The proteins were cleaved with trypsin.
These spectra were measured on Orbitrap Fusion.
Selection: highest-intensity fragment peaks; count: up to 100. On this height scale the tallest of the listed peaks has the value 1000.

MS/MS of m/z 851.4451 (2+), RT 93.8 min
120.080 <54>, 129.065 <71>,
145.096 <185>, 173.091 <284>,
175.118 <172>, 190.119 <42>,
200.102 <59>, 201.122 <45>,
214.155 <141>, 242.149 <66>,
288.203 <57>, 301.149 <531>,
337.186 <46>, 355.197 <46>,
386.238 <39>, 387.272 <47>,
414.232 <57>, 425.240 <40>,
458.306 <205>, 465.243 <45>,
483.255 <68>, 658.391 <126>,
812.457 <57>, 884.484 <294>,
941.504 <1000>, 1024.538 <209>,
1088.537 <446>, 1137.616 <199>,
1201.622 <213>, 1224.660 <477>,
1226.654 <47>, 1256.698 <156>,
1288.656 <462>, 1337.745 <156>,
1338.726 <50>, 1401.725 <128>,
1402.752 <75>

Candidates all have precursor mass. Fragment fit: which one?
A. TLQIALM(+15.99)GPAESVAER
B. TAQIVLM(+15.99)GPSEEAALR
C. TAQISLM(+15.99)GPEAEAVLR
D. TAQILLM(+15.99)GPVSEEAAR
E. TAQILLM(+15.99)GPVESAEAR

TAQISLM(+15.99)GPEAEAVLR, option C. How many b and y ions does each candidate match? 2 for A, 8 for B, 14 for C, 7 for D and 7 for E.

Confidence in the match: 0.99
Assigned peaks:
145.096  a2
173.091  b2
175.118  y1
200.102  int(AQ)
201.122  int(IS)
214.155  int(QI-CO)
242.149  int(QI)
288.203  y2
301.149  b3
386.238  a4
387.272  y3
414.232  b4
458.306  y4
483.255  b5-H2O
658.391  y6
884.484  y8
941.504  y9
1024.538  y10-CH4SO
1088.537  y10
1137.616  y11-CH4SO
1201.622  y11
1224.660  y12-CH4SO
1288.656  y12
1337.745  y13-CH4SO
1401.725  y13